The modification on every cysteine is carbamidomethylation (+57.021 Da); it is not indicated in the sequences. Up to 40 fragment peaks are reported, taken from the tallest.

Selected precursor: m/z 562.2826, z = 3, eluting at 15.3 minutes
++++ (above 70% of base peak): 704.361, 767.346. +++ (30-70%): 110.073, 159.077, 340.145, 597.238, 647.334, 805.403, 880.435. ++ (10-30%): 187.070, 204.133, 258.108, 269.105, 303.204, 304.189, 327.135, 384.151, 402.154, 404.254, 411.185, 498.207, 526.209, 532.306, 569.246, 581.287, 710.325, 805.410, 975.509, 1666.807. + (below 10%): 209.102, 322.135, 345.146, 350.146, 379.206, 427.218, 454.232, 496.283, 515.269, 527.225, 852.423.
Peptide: DAAMHALGLTGDQTVGK
Assignment confidence: confident, 99%
Modified residues: none | Chemical formula: C70H117N21O25S | Precursor error: +0.6 ppm | Bond coverage: 13 of 16 | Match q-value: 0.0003 | Neutral mass: 1683.826 Da
Peak annotations:
  767.346 b8
  704.361 y7
  880.435 b9
  597.238 b6
  805.403 y8
  110.073 imm. H
  340.145 internal AMH
  159.077 a2
  647.334 y6
  710.325 b7
  526.209 b5
  404.254 y4
  303.204 y3
  258.108 b3
  187.070 b2
  532.306 y5
  569.246 a6
  498.207 a5
  204.133 y2
  975.509 y10
  269.105 internal MH
  209.102 internal HA
  379.206 internal HALG

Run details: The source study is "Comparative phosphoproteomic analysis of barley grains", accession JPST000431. Conditions of this sample: organism: Hordeum vulgare; material: seed embryo; extract: phosphopeptide enrichment (HAMMOC). enzyme=trypsin. Acquired on TripleTOF 5600.